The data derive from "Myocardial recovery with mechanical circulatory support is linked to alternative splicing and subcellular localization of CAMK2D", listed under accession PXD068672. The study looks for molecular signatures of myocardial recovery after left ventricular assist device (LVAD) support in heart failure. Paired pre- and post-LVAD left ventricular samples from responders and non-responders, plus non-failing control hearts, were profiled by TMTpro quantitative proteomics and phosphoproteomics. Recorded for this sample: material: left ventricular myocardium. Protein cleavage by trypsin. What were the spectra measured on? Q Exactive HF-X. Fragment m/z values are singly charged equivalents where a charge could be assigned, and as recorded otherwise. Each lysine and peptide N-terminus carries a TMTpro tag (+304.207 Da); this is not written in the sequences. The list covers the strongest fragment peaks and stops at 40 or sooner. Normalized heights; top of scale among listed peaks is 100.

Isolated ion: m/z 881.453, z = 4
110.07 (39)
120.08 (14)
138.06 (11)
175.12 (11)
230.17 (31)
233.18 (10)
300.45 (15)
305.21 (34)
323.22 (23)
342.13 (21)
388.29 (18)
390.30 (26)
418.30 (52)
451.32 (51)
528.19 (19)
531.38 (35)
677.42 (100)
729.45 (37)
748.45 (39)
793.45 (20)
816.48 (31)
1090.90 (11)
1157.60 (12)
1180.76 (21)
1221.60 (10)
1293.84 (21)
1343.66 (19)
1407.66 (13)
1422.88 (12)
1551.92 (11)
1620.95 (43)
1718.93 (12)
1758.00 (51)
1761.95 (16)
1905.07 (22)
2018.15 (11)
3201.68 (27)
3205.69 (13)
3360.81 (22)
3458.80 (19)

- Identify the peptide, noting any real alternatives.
  ILM[Oxidation]DSPEDADLFHS[Phospho]EEIKAPEK
P(correct): 0.99
Alternative assignments: none in contention

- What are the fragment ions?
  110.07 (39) [imm(H)]
120.08 (14) [imm(F)]
138.06 (11) [unknown]
175.12 (11) [unknown]
230.17 (31) [unknown]
233.18 (10) [unknown]
300.45 (15) [unknown]
305.21 (34) [cleaved tag]
323.22 (23) [unknown]
342.13 (21) [internal PED]
388.29 (18) [unknown]
390.30 (26) [a1]
418.30 (52) [b1]
451.32 (51) [y1]
528.19 (19) [internal PEDAD]
531.38 (35) [b2]
677.42 (100) [y3]
729.45 (37) [b4-CH4SO]
748.45 (39) [y4]
793.45 (20) [b4]
816.48 (31) [b5-CH4SO]
1090.90 (11) [unknown]
1157.60 (12) [b8-CH4SO]
1180.76 (21) [y5]
1221.60 (10) [b8]
1293.84 (21) [y6]
1343.66 (19) [b10-CH4SO]
1407.66 (13) [b10]
1422.88 (12) [y7]
1551.92 (11) [y8]
1620.95 (43) [y9-H3PO4]
1718.93 (12) [y9]
1758.00 (51) [y10-H3PO4]
1761.95 (16) [unknown]
1905.07 (22) [y11-H3PO4]
2018.15 (11) [y12-H3PO4]
3201.68 (27) [unknown]
3205.69 (13) [unknown]
3360.81 (22) [unknown]
3458.80 (19) [unknown]

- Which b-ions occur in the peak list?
  b1, b2, b4, b8 and b10.

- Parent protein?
  5'-AMP-activated protein kinase subunit beta-1 (PRKAB1, Q9Y478), residues 36 to 57.

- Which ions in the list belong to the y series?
  y1, y3, y4, y5, y6, y7, y8 and y9.

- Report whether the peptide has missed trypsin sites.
  The count is 1, after K18.